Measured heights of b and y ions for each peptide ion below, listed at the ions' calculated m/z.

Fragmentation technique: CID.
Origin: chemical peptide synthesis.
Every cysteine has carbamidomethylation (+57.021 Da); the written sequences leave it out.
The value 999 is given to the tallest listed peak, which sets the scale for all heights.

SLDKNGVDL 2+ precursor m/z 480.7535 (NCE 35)
201.123 340 b2+
247.129 290 y2+
316.150 50 b3+
346.197 10 y3+
357.693 10 b7++
403.219 20 y4+
415.206 270 b8++
437.237 60 y8++
444.245 40 b4+
517.262 40 y5+
558.288 30 b5+
615.310 30 b6+
645.357 90 y6+
714.378 430 b7+
760.384 999 y7+
829.405 190 b8+

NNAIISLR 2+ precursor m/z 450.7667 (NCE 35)
175.119 30 y1+
229.093 340 b2+
288.203 40 y2+
300.130 500 b3+
301.205 70 y5++
375.235 300 y3+
393.745 40 y7++
413.214 490 b4+
488.319 999 y4+
526.298 120 b5+
601.403 679 y5+
613.330 20 b6+
672.440 509 y6+

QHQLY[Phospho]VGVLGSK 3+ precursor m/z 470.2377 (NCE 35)
147.113 40 y1+
197.595 180 b3++
202.629 10 y4++
234.145 20 y2+
252.163 10 y5++
254.137 60 b4++
266.125 20 b2+
280.674 20 y6++
291.166 320 y3+
330.208 160 y7++
375.652 579 b5++
394.183 60 b3+
404.250 300 y4+
425.186 270 b6++
451.723 739 y8++
453.697 460 b7++
503.319 430 y5+
507.267 90 b4+
508.265 60 y9++
559.773 110 b9++
560.340 999 y6+
572.294 20 y10++
588.284 60 b10++
631.800 80 b11++
640.824 40 y11++
659.409 250 y7+
750.297 230 b5+
902.438 50 y8+
906.387 40 b7+
1005.455 30 b8+

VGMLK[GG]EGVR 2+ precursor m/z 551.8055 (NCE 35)
157.097 20 b2+
175.119 230 y1+
230.629 10 y4++
274.187 200 y2+
288.138 270 b3+
331.209 390 y3+
351.698 30 y5++
401.222 120 b4+
408.240 500 y6++
415.215 90 b7++
460.251 759 y4+
464.750 80 b8++
473.761 919 y7++
502.271 999 y8++
643.360 460 b5+
702.389 909 y5+
772.402 420 b6+
815.473 450 y6+
829.424 130 b7+
928.492 290 b8+
946.514 80 y7+
1003.535 80 y8+

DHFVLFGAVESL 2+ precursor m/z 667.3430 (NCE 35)
219.134 150 y2+
253.093 20 b2+
348.177 140 y3+
400.162 30 b3+
408.706 20 b7++
444.224 130 b8++
447.245 190 y4+
493.758 160 b9++
499.230 180 b4+
518.282 50 y5+
558.280 280 b10++
575.304 260 y6+
601.796 999 b11++
609.830 150 y11++
612.314 350 b5+
722.372 310 y7+
759.382 450 b6+
816.404 60 b7+
835.456 180 y8+
887.441 579 b8+
934.524 20 y9+
986.509 679 b9+
1081.593 10 y10+
1115.552 529 b10+
1202.584 40 b11+

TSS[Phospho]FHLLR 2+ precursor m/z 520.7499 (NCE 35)
175.119 130 y1+
189.087 90 b2+
269.677 60 y4++
288.203 490 y2+
343.211 569 y5++
356.085 370 b3+
401.287 320 y3+
426.710 999 y6++
433.694 70 b7++
470.226 110 y7++
503.154 470 b4+
538.346 300 y4+
640.213 110 b5+
685.414 979 y5+
753.297 140 b6+
852.413 140 y6+
866.381 110 b7+

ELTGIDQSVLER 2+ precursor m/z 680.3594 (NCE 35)
243.134 20 b2+
304.162 110 y2+
344.182 20 b3+
366.206 20 y6++
401.203 40 b4+
417.246 320 y3+
480.261 10 y8++
508.772 20 y9++
514.287 120 b5+
516.314 110 y4+
559.296 649 y10++
603.346 270 y5+
615.838 20 y11++
629.314 40 b6+
731.405 190 y6+
757.373 30 b7+
844.405 20 b8+
846.432 999 y7+
943.473 50 b9+
959.516 70 y8+
1016.537 190 y9+
1056.557 20 b10+
1117.585 100 y10+
1185.600 20 b11+

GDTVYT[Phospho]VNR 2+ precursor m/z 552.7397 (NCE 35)
173.056 20 b2+
175.119 50 y1+
274.103 130 b3+
289.162 320 y2+
366.657 10 y5++
373.172 210 b4+
388.230 90 y3+
416.192 40 y6++
466.716 300 y7++
524.229 90 y8++
536.235 200 b5+
569.244 220 y4+
717.249 10 b6+
732.308 999 y5+
816.318 40 b7+
831.376 110 y6+
930.360 30 b8+
932.424 10 y7+

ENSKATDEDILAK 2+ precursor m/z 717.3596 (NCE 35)
218.150 131 y2+
244.093 79 b2+
331.125 158 b3+
344.697 53 y6++
373.669 53 b7++
402.211 26 y7++
444.318 394 y4+
459.220 26 b4+
495.704 53 b9++
530.257 53 b5+
552.301 184 y10++
559.345 79 y5+
595.817 394 y11++
608.788 315 b11++
631.305 79 b6+
644.307 79 b12++
652.838 289 y12++
688.388 683 y6+
746.332 289 b7+
803.415 237 y7+
875.374 105 b8+
904.462 552 y8+
975.499 999 y9+
990.401 342 b9+
1103.485 210 b10+
1190.626 53 y11+
1216.569 131 b11+
1287.606 237 b12+

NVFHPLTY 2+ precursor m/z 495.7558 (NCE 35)
182.081 230 y1+
214.119 270 b2+
283.129 160 y2+
315.666 10 y5++
361.187 40 b3+
396.213 40 y3+
405.219 120 b7++
438.734 40 y7++
630.325 50 y5+
708.383 140 b6+
777.393 999 y6+
809.430 400 b7+

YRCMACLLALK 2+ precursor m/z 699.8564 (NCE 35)
260.197 160 y2+
320.172 70 b2+
331.234 210 y3+
341.644 60 b5++
394.739 20 y7++
421.659 30 b6++
444.318 130 y4+
460.259 30 y8++
478.201 170 b7++
480.202 30 b3+
534.743 190 b8++
540.274 20 y9++
557.402 90 y5+
570.262 280 b9++
611.243 160 b4+
618.325 90 y10++
626.804 40 b10++
682.280 519 b5+
717.433 60 y6+
788.470 70 y7+
842.311 110 b6+
919.510 80 y8+
955.395 280 b7+
1068.479 529 b8+
1079.541 190 y9+
1139.516 999 b9+
1235.642 20 y10+
1252.600 709 b10+